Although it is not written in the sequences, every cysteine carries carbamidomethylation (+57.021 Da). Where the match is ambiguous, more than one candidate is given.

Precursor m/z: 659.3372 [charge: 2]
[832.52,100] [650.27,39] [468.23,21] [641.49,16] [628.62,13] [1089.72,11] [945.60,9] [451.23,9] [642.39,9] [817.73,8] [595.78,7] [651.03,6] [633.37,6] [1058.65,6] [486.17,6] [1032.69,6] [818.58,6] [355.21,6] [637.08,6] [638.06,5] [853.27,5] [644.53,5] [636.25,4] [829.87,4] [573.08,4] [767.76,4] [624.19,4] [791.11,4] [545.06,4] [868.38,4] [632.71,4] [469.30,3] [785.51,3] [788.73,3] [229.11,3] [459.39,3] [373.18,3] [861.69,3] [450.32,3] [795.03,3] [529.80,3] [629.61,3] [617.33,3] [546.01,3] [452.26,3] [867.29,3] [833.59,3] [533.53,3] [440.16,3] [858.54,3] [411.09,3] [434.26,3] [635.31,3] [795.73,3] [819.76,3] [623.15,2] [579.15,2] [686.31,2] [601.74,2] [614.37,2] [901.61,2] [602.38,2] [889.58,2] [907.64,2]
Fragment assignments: 229.11 = b2 | 355.21 = b4-H2O | 373.18 = b4 | 468.23 = b5-H2O | 486.17 = b5 | 533.53 = y5 | 650.27 = parent-H2O²⁺ | 785.51 = b8 | 832.52 = y8 | 833.59 = y8+i | 868.38 = b9-H2O | 945.60 = y9 | 1032.69 = y10 | 1089.72 = y11
Leading candidate: NNGSIPSDTLTAK
Probability correct: 0.99
Modifications: none | Calculated mass: 1316.6572 Da | Bond coverage: 5 of 12 | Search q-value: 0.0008 | Neutral mass: 1316.660 Da

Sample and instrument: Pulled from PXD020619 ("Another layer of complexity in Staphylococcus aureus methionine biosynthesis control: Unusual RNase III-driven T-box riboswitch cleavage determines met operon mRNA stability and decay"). Species: Staphylococcus aureus subsp. aureus str. Newman. Recorded for this sample: strain: Newman; material: cells; medium: chemically defined medium without methionine; treatment: methionine addition after methionine deprivation; dose: 10 mM methionine; time: 240 min after methionine addition; method: Orbitrap Elite, label-free. Protease: trypsin. Precursors were fragmented using CID. Fragment masses are of low resolution, good to about 0.5 m/z.